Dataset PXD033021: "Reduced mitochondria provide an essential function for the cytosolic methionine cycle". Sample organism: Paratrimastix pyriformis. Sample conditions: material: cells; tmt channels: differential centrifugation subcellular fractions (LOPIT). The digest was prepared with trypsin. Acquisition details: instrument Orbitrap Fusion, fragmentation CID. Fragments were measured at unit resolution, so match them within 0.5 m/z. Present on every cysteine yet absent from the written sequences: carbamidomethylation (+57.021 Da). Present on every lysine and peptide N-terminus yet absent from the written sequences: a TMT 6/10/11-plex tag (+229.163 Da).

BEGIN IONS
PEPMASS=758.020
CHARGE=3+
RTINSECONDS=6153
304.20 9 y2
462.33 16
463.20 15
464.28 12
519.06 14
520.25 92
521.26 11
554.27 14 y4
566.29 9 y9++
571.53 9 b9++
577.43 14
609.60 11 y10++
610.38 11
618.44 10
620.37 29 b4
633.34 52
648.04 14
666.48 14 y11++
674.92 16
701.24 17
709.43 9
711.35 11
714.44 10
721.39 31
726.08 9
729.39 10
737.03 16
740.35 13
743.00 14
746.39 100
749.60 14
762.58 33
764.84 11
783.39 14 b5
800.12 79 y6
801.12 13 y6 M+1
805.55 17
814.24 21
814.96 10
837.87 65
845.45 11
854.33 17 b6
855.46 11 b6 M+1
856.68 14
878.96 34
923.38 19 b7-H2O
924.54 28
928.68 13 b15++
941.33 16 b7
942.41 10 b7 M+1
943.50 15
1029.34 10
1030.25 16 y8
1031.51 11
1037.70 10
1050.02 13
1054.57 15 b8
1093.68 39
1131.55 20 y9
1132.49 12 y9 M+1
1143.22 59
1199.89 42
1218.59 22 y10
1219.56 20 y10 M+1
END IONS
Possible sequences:
1) GAFDYASLSTDDMDHIER: almost certain
Mods: only the fixed ones | Bond coverage: 11 of 17 | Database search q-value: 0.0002 | Protein: Uncharacterized protein (PAPYR_7248, A0ABQ8UJ65) | Position in protein: 517-534 | Organism: Paratrimastix pyriformis | Measured neutral mass: 2271.038 Da | Order not shown by the fragments: G1-D4, M13-D14, E17-R18